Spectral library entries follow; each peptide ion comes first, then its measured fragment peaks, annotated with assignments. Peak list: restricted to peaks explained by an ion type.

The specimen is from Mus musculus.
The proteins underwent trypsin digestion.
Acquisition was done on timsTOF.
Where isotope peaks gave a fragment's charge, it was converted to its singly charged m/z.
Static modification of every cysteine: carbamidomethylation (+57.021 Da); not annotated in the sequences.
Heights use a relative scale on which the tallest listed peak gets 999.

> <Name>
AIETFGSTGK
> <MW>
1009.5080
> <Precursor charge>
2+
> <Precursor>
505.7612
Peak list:
74.061 [140] "imm T", 84.045 [130] "imm E-H2O", 84.081 [290] "imm K-NH3", 86.097 [999] "imm L/I", 102.055 [100] "imm E", 120.081 [243] "imm F", 129.102 [371] "y1-H2O", 130.087 [66] "y1-NH3", 147.113 [106] "y1", 157.134 [663] "a2"
171.077 [27] "internal ST-H2O", 185.129 [188] "b2", 186.124 [53] "y2-H2O", 189.087 [31] "internal ST", 204.135 [28] "y2", 305.181 [51] "y3", 449.237 [58] "y5", 596.303 [66] "y6", 697.354 [75] "y7", 808.379 [69] "y8-H2O"
826.394 [147] "y8"
//
Confidence in the match: near certain